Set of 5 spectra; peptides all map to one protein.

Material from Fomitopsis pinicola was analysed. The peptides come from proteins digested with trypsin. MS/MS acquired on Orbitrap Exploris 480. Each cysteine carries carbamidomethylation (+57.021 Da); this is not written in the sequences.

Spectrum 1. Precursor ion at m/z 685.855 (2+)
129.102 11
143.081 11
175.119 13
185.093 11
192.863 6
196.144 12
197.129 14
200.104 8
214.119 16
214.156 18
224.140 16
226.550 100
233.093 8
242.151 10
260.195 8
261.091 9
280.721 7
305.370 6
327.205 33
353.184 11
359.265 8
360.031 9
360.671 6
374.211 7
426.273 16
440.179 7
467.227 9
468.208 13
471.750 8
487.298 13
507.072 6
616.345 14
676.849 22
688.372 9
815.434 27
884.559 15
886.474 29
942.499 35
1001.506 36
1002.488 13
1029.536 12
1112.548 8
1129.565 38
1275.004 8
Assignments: 175.12 [y1], 200.10 [int. AQ], 214.16 [a2], 224.14 [b2-H2O], 242.15 [b2], 353.18 [b3-NH3], 374.21 [y3], 467.23 [b4-H2O], 468.21 [b4-NH3], 487.30 [y4], 616.35 [y5], 676.85 [p-H2O++], 815.43 [y7], 886.47 [y8], 1001.51 [y9], 1112.55 [y10-NH3], 1129.57 [y10]
Ranking:
- QLQDAQAELQAR - 0.99

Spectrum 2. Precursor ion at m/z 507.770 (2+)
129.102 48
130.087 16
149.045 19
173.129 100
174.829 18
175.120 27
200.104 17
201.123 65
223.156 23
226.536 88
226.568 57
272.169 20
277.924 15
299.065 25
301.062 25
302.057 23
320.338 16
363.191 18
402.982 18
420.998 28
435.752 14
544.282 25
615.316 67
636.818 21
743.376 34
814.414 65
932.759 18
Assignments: 173.13 [a2], 175.12 [y1], 200.10 [int. AQ], 201.12 [b2], 272.17 [y2], 363.19 [y7-H2O++], 544.28 [y5], 615.32 [y6], 743.38 [b8], 814.41 [y8]
Ranking:
- SLAQANGTPR - 0.99

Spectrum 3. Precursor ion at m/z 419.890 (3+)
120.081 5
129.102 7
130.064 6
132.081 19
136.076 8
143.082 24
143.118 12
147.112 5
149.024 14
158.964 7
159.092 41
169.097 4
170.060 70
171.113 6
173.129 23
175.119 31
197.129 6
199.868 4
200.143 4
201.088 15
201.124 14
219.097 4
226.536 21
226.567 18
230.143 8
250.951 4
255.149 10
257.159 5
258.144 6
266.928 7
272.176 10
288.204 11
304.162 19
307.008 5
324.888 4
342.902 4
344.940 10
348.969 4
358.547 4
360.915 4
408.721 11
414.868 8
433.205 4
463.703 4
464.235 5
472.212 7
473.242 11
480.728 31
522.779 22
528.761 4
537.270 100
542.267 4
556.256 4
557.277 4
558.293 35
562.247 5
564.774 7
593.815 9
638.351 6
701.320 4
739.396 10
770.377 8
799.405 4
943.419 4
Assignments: 143.08 [b2], 175.12 [y1], 230.14 [y3++], 408.72 [y6++], 464.24 [y7-H2O++], 473.24 [y7++], 522.78 [y8++], 557.28 [y4-NH3], 558.29 [y9++], 593.82 [y10++], 799.41 [y6-NH3]
Ranking:
- AAAVELEDQRR - 0.99

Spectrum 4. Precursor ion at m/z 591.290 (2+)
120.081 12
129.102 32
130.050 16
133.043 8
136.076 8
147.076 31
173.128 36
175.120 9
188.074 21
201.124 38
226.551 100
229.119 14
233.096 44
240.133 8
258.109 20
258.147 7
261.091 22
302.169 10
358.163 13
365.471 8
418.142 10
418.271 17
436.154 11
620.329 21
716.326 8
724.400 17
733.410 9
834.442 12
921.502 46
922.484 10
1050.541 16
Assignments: 129.10 [y1-H2O], 233.10 [a2], 258.15 [y5-H2O++], 261.09 [b2], 418.27 [y4], 620.33 [y6], 733.41 [y7], 834.44 [y8], 921.50 [y9], 1050.54 [y10]
Ranking:
- MESTLSDLGTK - 0.99

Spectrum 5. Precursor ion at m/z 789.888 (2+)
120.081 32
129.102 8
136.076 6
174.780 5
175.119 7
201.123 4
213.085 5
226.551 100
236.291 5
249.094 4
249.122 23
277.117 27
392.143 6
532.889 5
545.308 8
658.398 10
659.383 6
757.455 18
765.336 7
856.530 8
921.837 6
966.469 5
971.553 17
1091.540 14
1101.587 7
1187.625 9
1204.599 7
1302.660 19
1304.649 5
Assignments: 120.08 [immonium F], 175.12 [y1], 249.12 [a2], 277.12 [b2], 392.14 [b3], 545.31 [y4], 658.40 [y5], 757.46 [y6], 856.53 [y7], 971.55 [y8], 1187.63 [y10], 1302.66 [y11]
Ranking:
- FEDSEDVVLQLER - 0.99

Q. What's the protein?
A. Nonmuscle myosin heavy chain b (DAEQUDRAFT_732373, A0A165LNU6, Daedalea quercina).